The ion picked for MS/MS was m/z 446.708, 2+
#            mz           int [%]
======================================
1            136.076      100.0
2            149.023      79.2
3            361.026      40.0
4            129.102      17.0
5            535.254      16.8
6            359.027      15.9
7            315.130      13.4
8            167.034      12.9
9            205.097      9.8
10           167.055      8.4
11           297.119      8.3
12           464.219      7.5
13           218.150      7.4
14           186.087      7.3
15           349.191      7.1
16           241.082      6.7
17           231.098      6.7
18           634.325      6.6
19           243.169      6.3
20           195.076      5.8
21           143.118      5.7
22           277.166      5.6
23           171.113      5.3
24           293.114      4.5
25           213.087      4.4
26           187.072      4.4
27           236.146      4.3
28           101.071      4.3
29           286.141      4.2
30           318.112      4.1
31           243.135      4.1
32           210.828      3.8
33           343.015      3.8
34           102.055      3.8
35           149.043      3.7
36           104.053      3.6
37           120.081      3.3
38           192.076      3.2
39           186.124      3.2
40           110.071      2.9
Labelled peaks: y2 = 218.15, y3 = 349.19, y4 = 464.22, y5 = 535.25, y6 = 634.33, y1-H2O = 129.10, b2-H2O = 241.08, a1 = 102.06, a2 = 231.10, immonium M = 104.05
Assignment: EEVADMAK (90%)
Share of listed intensity explained: 18%
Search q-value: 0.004
From protein: Hydroxyethylthiazole kinase (thiM, P39593)
Protein positions: 50-57
Protein's organism: Bacillus subtilis
Observed mass: 891.401 Da

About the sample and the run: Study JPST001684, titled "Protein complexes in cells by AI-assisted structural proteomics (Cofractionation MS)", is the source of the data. Origin (species): Bacillus subtilis subsp. subtilis str. 168. Protease: trypsin. Mass spectrometer used: Q Exactive.